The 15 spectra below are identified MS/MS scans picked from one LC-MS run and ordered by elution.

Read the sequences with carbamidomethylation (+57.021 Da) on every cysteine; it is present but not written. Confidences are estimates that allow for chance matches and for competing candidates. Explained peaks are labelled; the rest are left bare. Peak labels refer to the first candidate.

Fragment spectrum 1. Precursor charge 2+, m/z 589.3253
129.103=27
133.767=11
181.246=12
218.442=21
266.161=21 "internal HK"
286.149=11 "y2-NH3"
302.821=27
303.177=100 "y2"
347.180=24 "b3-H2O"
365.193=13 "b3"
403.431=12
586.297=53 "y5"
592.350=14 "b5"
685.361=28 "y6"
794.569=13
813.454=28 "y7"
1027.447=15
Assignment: NLHKVPADQR (0.90)
Mods: none
Mass error: -0.3 ppm

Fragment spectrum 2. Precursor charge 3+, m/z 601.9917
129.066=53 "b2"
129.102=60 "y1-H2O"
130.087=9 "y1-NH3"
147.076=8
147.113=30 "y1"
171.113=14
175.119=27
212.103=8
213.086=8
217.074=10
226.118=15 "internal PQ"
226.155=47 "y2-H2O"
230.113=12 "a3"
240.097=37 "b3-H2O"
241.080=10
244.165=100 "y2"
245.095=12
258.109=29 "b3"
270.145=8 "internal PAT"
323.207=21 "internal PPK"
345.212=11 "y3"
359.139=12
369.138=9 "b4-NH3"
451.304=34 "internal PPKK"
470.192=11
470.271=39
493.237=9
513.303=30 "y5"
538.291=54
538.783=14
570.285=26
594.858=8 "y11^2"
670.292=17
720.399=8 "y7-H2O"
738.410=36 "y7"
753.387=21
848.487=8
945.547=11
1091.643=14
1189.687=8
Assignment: GAEQETPPKKPQPATPK (0.99)
Mods: none
Mass error: +0.3 ppm

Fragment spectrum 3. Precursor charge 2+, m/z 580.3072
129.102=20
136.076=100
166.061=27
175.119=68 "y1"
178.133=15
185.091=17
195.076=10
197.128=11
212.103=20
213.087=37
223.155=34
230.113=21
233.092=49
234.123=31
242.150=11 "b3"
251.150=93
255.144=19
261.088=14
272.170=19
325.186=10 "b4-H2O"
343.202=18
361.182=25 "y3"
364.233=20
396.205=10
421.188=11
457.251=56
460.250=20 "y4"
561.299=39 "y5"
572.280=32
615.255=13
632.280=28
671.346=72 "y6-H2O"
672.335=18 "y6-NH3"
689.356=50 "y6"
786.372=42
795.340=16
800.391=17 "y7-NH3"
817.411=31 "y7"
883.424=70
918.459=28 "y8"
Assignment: AGLTQQTVADR (0.99)
Mods: none
Mass error: +0.5 ppm
Probable co-eluting peptide: LHIYPNCNK, 2+, precursor 579.79. Ions: 251.150 -> b2, 364.233 -> b3, 421.188 -> y3, 632.280 -> y5, 795.340 -> y6

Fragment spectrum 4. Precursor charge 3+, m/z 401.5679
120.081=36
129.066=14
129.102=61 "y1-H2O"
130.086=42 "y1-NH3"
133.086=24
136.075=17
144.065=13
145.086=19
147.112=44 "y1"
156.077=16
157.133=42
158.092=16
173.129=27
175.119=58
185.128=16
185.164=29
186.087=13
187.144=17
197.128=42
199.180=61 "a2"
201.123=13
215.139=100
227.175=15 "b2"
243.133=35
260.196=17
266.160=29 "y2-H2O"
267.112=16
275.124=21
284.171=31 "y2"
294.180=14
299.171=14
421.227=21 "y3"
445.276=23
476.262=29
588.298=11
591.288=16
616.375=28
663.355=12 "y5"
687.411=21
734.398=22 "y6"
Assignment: LIELALEHHK (0.99)
Mods: none
Mass error: -0.0 ppm

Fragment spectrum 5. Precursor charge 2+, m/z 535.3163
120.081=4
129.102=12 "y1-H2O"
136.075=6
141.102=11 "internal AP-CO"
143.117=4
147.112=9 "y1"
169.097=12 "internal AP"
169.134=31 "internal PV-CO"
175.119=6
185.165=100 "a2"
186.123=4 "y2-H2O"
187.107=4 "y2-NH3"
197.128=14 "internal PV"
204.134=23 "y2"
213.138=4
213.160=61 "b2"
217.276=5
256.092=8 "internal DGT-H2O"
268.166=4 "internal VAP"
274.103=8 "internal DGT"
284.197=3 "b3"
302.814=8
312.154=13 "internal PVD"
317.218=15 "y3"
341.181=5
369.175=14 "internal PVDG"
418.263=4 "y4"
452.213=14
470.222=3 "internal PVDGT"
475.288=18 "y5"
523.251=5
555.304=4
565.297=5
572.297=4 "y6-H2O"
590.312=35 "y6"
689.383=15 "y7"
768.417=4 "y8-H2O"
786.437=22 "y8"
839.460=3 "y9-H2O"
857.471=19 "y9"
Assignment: IVAPVDGTIGK (0.99)
Mods: none
Mass error: +0.1 ppm

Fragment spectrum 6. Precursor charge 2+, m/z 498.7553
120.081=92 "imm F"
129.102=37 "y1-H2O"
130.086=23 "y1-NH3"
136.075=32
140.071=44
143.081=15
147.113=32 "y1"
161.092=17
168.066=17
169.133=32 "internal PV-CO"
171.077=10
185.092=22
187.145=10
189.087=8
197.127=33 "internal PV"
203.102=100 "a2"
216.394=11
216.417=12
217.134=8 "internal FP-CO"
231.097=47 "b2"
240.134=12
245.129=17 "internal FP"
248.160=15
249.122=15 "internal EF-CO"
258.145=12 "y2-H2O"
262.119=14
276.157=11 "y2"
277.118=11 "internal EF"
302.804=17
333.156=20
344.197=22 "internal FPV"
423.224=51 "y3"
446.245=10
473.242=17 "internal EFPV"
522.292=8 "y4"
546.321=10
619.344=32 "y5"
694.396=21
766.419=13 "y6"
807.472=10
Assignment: TEFPVFEK (0.99)
Mods: none
Mass error: -0.4 ppm

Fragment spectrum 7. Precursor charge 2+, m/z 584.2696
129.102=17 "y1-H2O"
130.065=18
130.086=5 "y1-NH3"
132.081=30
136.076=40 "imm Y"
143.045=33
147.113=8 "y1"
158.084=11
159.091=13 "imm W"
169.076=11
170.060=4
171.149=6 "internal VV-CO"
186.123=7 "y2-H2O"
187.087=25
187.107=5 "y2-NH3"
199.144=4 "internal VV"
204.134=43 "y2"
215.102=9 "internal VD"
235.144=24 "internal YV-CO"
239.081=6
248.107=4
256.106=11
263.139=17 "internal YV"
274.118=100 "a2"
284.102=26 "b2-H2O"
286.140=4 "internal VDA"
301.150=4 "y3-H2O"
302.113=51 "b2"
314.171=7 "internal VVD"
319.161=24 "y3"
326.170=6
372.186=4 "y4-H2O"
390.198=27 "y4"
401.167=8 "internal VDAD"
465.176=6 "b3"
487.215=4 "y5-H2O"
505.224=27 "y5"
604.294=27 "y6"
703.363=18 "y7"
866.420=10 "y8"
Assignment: DWYVVDADGK (0.99)
Mods: none
Mass error: +0.2 ppm

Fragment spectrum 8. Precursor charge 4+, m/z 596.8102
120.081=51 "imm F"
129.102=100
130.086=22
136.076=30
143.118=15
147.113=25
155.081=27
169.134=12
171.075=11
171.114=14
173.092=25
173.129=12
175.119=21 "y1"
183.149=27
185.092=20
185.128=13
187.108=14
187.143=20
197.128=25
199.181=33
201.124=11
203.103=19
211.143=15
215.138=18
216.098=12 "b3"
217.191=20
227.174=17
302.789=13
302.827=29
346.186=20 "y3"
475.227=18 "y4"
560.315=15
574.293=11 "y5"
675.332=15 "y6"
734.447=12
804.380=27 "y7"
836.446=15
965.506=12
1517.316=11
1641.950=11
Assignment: GGTTAVGFKPIATELHETVEGNR (0.90)
Mods: none
Mass error: -0.6 ppm

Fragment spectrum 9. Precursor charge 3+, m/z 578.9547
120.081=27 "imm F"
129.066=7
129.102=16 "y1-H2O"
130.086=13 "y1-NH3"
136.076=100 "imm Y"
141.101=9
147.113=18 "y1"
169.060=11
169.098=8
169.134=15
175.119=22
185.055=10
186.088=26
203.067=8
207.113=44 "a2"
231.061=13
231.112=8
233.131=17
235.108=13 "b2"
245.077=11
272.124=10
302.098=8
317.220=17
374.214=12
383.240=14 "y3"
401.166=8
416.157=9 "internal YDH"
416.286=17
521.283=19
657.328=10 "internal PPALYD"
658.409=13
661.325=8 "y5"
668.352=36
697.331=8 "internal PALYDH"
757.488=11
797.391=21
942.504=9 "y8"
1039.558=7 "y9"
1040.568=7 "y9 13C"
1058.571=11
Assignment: AYGQFEPPALYDHVK (0.90)
Mods: none
Mass error: +0.5 ppm

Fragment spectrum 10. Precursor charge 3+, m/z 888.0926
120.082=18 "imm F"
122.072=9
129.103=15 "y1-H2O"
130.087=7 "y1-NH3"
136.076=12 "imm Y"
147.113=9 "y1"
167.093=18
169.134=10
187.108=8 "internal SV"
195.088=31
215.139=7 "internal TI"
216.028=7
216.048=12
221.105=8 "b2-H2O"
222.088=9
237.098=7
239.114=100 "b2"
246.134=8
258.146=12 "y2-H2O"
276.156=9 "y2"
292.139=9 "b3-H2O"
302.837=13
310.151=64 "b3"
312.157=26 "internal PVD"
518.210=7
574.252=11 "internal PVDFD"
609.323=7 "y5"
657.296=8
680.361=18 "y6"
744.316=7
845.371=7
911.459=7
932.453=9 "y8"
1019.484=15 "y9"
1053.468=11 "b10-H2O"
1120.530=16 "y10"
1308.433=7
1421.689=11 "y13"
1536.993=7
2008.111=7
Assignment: THAPVDFDTSVASTITSHDAGYIEK (0.90)
Mods: none
Mass error: +0.0 ppm

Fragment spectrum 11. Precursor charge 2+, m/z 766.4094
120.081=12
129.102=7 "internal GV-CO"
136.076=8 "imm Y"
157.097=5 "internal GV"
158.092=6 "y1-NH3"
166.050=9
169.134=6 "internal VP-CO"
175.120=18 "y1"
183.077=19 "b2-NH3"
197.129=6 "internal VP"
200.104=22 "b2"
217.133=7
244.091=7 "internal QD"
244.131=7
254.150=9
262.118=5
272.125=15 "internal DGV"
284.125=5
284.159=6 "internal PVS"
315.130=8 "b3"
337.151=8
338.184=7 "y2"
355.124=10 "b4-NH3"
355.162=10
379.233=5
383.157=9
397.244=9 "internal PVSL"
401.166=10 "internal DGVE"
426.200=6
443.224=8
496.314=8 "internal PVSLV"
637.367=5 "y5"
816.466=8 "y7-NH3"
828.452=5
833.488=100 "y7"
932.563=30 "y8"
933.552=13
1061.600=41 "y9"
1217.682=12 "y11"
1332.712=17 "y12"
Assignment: AQDGVEVPVSLVYR (0.99)
Mods: none
Mass error: +0.0 ppm

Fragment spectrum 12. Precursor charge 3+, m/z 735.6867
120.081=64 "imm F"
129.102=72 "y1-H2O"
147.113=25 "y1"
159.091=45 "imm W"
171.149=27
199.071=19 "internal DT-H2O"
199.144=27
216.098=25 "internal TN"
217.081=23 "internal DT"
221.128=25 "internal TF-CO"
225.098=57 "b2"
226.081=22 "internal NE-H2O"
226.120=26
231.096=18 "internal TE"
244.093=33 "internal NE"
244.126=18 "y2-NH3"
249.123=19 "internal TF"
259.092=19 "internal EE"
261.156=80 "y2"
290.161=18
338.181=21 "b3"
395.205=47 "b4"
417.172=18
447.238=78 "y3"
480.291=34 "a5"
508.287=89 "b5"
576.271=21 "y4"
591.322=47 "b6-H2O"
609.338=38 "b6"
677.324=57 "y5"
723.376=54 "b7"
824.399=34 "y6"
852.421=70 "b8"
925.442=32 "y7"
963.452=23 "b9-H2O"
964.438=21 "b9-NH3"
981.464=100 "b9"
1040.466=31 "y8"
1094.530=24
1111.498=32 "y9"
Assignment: HSLGLTNEELADTFTEWNK (0.99)
Mods: none
Mass error: -0.1 ppm

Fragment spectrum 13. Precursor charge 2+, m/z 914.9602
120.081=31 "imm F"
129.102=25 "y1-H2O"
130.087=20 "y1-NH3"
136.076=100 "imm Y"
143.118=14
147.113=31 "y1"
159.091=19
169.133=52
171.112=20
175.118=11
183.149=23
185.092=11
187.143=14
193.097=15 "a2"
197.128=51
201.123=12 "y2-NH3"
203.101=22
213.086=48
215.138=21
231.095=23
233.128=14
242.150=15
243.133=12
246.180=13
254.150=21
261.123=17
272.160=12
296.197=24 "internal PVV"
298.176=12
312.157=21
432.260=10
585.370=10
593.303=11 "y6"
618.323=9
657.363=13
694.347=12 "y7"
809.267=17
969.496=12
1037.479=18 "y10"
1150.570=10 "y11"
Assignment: GYYPVVIDVETGGFNAK (0.90)
Mods: none
Mass error: +0.8 ppm

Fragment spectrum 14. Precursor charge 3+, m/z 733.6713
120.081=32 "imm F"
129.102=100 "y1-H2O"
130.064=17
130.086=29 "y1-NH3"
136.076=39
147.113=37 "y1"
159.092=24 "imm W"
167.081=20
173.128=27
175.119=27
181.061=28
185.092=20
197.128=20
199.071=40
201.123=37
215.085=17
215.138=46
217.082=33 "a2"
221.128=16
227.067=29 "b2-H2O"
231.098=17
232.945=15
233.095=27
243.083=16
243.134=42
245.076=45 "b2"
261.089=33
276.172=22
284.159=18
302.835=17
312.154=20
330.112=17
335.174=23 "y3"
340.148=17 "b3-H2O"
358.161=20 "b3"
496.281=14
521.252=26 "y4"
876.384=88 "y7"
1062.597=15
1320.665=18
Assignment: EDLEMESLTFKPEEWGMK (0.90)
Mods: none
Mass error: +0.4 ppm

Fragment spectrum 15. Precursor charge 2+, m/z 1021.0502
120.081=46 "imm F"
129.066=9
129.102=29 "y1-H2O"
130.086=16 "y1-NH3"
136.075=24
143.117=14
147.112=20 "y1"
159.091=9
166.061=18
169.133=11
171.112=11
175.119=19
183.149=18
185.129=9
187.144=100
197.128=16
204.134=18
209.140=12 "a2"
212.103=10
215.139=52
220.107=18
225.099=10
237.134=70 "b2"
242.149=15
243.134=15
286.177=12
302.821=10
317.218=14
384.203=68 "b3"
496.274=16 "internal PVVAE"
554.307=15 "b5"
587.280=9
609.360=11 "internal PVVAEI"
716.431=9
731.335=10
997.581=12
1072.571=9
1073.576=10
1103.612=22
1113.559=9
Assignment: VHFVAVDFEPVVAEILEK (0.90)
Mods: none
Mass error: -3.6 ppm

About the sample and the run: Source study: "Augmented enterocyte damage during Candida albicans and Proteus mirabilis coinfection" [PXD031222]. The study covers Candida albicans and Proteus mirabilis HI4320. Conditions of this sample: strain: HI4320; medium: KBM cell culture medium; treatment: none (unconditioned medium); time: 5 h. Cleavage enzyme: trypsin. Instrument of acquisition: Q Exactive HF.